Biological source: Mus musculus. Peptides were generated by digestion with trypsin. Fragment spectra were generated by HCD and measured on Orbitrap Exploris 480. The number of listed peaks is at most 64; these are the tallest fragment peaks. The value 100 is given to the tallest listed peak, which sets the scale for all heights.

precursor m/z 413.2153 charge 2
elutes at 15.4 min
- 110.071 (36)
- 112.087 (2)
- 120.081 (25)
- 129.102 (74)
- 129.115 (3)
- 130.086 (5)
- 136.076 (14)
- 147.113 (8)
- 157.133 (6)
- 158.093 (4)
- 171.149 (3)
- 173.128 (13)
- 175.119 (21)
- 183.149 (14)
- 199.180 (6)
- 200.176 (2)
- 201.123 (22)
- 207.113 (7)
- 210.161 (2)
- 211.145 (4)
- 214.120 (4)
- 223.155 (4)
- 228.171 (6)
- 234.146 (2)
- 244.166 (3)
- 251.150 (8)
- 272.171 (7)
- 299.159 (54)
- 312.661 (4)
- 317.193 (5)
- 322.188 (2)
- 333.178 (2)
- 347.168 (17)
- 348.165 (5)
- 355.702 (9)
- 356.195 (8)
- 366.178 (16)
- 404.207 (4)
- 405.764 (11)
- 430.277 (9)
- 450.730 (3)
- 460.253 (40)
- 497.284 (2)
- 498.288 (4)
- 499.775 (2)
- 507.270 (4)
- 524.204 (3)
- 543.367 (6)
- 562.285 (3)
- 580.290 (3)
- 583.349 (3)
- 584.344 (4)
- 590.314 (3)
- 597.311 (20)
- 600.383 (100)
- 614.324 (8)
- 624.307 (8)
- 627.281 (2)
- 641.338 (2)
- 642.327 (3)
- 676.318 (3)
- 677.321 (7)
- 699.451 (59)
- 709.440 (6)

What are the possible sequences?
DLHLGDR
Confidence: 0.95
Runners-up: none close

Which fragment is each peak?
y5++: 299.159
y4: 460.253
imm H: 110.071
a2: 201.123
y1: 175.119
y5: 597.311
y3: 347.168
b3: 366.178
y6++: 355.702
b3-H2O: 348.165
y1-NH3: 158.093
prec-H2O++: 404.207
imm R: 129.115
y5-NH3: 580.290
imm R-NH3: 112.087

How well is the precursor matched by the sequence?
Since the calculated m/z is 413.2143, the error works out to +2.4 ppm.